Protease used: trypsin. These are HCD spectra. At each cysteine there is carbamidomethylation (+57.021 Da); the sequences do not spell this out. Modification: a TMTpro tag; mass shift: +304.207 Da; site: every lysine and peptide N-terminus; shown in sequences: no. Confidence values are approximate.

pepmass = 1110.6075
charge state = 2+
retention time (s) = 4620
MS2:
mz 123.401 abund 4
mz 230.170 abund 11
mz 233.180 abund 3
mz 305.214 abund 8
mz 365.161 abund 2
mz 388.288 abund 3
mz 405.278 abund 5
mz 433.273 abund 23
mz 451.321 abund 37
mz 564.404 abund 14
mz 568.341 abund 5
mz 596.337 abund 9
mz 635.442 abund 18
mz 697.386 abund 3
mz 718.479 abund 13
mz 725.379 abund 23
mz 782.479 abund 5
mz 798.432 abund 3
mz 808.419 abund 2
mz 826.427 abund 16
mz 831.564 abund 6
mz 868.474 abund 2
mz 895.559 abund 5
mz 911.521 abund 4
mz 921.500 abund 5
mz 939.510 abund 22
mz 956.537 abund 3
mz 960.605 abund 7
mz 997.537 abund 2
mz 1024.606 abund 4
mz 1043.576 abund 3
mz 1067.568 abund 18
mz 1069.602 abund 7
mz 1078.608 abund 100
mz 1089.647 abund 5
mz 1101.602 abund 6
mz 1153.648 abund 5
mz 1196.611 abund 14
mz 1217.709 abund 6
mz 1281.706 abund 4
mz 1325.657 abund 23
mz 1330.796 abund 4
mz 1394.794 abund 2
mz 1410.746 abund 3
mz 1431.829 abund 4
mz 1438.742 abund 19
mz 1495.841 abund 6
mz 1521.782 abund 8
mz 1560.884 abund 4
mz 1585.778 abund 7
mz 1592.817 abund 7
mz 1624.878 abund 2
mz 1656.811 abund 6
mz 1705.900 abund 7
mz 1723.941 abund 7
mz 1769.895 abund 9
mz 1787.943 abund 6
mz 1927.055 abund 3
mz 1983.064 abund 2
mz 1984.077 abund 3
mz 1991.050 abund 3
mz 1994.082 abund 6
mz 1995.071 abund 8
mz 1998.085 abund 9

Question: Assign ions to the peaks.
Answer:
305.214  tag ion
405.278  a1
433.273  b1
451.321  y1
564.404  y2
568.341  a2
596.337  b2
635.442  y3
697.386  a3
718.479  y4-CH4SO
725.379  b3
782.479  y4
798.432  a4
808.419  b4-H2O
826.427  b4
831.564  y5-CH4SO
895.559  y5
911.521  a5
921.500  b5-H2O
939.510  b5
960.605  y6-CH4SO
1024.606  y6
1067.568  b6
1078.608  parent-CH4SO 2+
1089.647  y7-CH4SO
1101.602  parent-H2O 2+
1153.648  y7
1196.611  b7
1217.709  y8-CH4SO
1281.706  y8
1325.657  b8
1330.796  y9-CH4SO
1394.794  y9
1410.746  a9
1438.742  b9
1495.841  y10
1521.782  b10-CH4SO
1560.884  y11-CH4SO
1585.778  b10
1592.817  b11-CH4SO
1624.878  y11
1656.811  b11
1705.900  b12-CH4SO
1723.941  y12-CH4SO
1769.895  b12
1787.943  y12

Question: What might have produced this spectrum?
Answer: {"QYETLQEELM(+15.99)ALK": "confident"}

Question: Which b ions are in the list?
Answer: b1, b2, b3, b4, b5, b6, b7, b8, b9, b10, b11 and b12.

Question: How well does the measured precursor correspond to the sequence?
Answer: The calculated value is m/z 1110.6075, and the resulting error is 0.0 ppm.